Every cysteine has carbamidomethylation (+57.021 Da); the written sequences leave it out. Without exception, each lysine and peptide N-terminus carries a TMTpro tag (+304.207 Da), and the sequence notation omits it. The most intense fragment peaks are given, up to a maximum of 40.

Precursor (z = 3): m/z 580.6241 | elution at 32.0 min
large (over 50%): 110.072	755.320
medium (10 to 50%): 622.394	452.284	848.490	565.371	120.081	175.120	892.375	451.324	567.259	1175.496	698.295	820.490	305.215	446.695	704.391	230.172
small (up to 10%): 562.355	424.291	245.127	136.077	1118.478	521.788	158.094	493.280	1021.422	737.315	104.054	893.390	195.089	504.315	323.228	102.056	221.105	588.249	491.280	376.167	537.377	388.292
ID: FLGPEHGMSSMSR
Conf.: 99%
Modifications: only the fixed ones
Theoretical neutral mass: 1738.8456 Da
Explained intensity: 86%
Bond coverage: 9 of 12
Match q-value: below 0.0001
From protein: Leucine-rich repeat-containing protein 7 (Lrrc7, Q80TE7)
Location: 984-996
Measured neutral mass: 1738.850 Da
Explained peaks: imm. E = 102.06 | imm. M = 104.05 | imm. H = 110.07 | imm. F = 120.08 | y1-NH3 = 158.09 | y1 = 175.12 | internal-HG = 195.09 | y2-NH3 = 245.13 | whole tag = 305.22 | y3-NH3 = 376.17 | a1 = 424.29 | y8²⁺ = 446.70 | b1 = 452.28 | b6²⁺ = 493.28 | b7²⁺ = 521.79 | a2 = 537.38 | b2 = 565.37 | y5 = 567.26 | y11²⁺ = 588.25 | b3 = 622.39 | y6 = 698.30 | y7-H2O = 737.32 | y7 = 755.32 | a5 = 820.49 | b5 = 848.49 | y8 = 892.38 | y9 = 1021.42 | y10 = 1118.48 | y11 = 1175.50

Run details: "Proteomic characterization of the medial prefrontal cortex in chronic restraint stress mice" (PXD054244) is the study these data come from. The sample was prepared from Mus musculus. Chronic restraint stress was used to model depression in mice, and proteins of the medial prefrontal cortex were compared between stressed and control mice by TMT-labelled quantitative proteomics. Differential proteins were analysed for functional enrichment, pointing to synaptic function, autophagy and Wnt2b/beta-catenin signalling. Recorded for this sample: material: medial prefrontal cortex. Protein digestion was performed with trypsin. Instrument for these spectra: Orbitrap Fusion Lumos.